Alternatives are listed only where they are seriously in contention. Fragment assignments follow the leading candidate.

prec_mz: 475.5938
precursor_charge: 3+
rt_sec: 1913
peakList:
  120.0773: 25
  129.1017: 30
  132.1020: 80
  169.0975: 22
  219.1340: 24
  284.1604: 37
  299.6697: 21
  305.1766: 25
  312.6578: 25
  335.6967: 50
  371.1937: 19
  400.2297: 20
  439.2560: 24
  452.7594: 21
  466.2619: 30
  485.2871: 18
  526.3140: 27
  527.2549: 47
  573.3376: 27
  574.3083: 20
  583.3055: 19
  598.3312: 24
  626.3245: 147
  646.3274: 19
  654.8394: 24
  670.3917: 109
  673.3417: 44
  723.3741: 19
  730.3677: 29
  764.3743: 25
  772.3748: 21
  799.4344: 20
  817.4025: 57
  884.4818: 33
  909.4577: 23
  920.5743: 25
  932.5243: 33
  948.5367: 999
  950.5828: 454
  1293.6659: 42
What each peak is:
132.1020 y1
799.4344 y6
400.2297 y6(2+)
626.3245 b6
723.3741 b7
909.4577 b8
583.3055 b10(2+)
1293.6659 b11
371.1937 y3-NH3
654.8394 y11-NH3(2+)
574.3083 b10-H2O(2+)
598.3312 a6
Best match: VPRGSEPWKQQL
Match confidence: 90%
Alternatives: none found
Modified residues: none; Elemental formula: C64H101N19O18; Calculated monoisotopic mass: 1423.7572 Da; Bonds covered: 5 of 11; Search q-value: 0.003; Protein's organism: Homo sapiens

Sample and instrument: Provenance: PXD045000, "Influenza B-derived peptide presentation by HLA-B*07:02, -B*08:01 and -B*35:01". Taxon: Homo sapiens. Recorded for this sample: strain: C1R.B*07:02; material: B-lymphoblastoid cells; genotype: transfected with HLA-B*07:02; treatment: uninfected; extract: HLA class I peptides immunopurified with W6/32 antibody; fraction: pool 5. The peptides were measured without protease digestion. Data acquired on Q Exactive.